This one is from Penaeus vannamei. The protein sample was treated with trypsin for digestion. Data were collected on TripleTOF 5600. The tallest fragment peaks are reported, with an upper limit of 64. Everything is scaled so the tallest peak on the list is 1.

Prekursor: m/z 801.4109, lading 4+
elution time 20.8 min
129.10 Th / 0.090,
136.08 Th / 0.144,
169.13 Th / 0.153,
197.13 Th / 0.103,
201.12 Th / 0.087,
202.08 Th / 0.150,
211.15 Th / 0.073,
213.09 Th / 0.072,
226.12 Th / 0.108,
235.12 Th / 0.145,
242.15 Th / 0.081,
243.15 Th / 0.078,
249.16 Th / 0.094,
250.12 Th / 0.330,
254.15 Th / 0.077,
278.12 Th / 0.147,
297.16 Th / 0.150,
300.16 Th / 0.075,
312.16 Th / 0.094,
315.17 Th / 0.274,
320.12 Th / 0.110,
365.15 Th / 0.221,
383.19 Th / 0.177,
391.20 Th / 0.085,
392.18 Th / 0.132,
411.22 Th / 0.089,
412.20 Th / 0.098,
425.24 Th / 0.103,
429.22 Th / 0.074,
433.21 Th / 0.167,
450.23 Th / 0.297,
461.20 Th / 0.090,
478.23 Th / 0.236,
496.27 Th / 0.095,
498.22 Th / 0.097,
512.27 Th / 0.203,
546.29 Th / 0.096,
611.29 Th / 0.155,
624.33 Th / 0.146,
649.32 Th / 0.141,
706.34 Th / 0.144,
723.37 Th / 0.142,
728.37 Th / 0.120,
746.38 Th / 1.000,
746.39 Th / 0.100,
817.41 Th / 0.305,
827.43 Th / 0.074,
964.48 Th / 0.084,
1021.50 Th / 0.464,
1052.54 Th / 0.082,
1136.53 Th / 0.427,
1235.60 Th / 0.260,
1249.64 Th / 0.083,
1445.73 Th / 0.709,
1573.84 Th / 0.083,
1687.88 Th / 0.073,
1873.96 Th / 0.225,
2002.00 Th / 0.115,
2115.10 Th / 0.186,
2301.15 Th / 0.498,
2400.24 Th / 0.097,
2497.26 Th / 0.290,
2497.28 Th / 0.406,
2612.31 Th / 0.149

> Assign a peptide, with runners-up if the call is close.
LSNYLDPVGELQWNKPIVDGFAPHTTYK
Confidence: 99%

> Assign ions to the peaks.
411.22: y(3), 512.27: y(4), 649.32: y(5), 746.38: y(6), 817.41: y(7), 964.48: y(8), 1021.50: y(9), 1136.53: y(10), 1235.60: y(11), 450.23: y(12)^3+, 1445.73: y(13), 723.37: y(13)^2+, 1573.84: y(14), 1687.88: y(15), 1873.96: y(16), 2002.00: y(17), 2115.10: y(18), 2301.15: y(20), 2400.24: y(21), 2497.28: y(22), 2612.31: y(23), 201.12: b(2), 315.17: b(3), 478.23: b(4), 706.34: b(6), 129.10: y(1)-H2O, 728.37: y(6)-H2O, 297.16: b(3)-H2O, 461.20: b(4)-NH3, 169.13: PV-CO internal, 197.13: PV internal, 202.08: SN internal, 211.15: PI internal, 213.09: DP internal, 235.12: PH internal, 243.15: NK internal, 254.15: PVG internal, 300.16: GEL internal, 312.16: DPV internal, 320.12: DGF internal, 365.15: SNY internal, 383.19: PVGE internal, 391.20: NYL internal, 392.18: YLD internal, 425.24: LDPV internal, 429.22: WNK internal, 496.27: PVGEL internal, 624.33: PVGELQ internal, 136.08: immonium Y

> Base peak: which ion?
The annotation at m/z 746.38 is y(6), which stands for the last 6 residues (PHTTYK), charge 1+.

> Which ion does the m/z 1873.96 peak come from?
The ion at m/z 1873.96 is y(16), corresponding to the last 16 residues (WNKPIVDGFAPHTTYK), charge 1+.

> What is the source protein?
Hemocyanin (A0A1Y0DT76), residues 250 to 277 (shared; other genes: 4).

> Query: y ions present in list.
y3, y4, y5, y6, y7, y8, y9, y10, y11, y12, y13, y14, y15, y16, y17, y18, y20, y21, y22 and y23.